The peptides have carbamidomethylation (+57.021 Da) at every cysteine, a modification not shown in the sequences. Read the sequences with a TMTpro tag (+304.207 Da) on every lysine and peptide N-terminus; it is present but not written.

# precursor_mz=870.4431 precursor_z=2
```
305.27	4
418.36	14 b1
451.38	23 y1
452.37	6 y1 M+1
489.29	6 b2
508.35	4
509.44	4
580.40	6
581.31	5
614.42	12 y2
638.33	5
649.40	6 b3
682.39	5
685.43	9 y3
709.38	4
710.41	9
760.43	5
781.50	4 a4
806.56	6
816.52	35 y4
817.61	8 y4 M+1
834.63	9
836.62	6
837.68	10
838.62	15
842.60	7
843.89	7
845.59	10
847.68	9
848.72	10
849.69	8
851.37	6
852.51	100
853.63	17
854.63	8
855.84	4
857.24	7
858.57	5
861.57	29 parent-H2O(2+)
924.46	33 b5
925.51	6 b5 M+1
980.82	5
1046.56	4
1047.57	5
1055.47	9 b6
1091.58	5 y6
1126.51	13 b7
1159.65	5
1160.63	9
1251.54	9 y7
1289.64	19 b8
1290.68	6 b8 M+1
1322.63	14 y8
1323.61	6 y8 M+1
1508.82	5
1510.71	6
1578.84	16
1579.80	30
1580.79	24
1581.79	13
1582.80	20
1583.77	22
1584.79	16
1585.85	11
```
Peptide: LACCDMAYK
Estimated confidence: 0.99
Modified residues: only the fixed ones | Mass error: +0.9 ppm | Share of listed intensity explained: 36% | Neutral mass: 1738.872 Da | Residues the ladder does not order: C4-D5

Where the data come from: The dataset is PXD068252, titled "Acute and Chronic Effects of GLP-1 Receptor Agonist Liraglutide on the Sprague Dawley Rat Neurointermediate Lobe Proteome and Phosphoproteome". Sample from Rattus norvegicus. Conditions of this sample: material: neurointermediate lobe of pituitary; strain: Sprague Dawley; fraction: 10. Protein digestion was performed with trypsin. The mass spectrometer used was Orbitrap Fusion Lumos, with CID as the fragmentation method. The fragment scans are low resolution (about ±0.5 m/z).